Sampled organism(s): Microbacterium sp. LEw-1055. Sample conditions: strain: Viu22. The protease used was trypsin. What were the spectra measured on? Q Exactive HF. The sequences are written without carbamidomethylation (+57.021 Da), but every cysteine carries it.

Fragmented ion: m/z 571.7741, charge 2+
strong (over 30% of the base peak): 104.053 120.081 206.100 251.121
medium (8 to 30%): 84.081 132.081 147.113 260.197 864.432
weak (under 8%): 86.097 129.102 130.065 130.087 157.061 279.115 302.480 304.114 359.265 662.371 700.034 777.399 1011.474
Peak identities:
m/z 147.11: y1 +K
m/z 260.20: y2 +L
m/z 359.27: y3 +V
m/z 662.37: y6 +SSE
m/z 777.40: y7 +D
m/z 864.43: y8 +S
m/z 279.12: b2 +MF
m/z 129.10: y1-H2O
m/z 130.09: y1-NH3
m/z 251.12: a2
m/z 304.11: internal SSE
m/z 84.08: imm. K-NH3
m/z 86.10: imm. L/I
m/z 104.05: imm. M
m/z 120.08: imm. F
Hits: {"MFSDSSEVLK": "near certain, 99%"}
PTMs: none; Calculated mass: 1141.5325 Da; Precursor error: +1.0 ppm; Backbone bonds with an ion: 6 of 9; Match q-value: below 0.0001; Observed mass: 1141.534 Da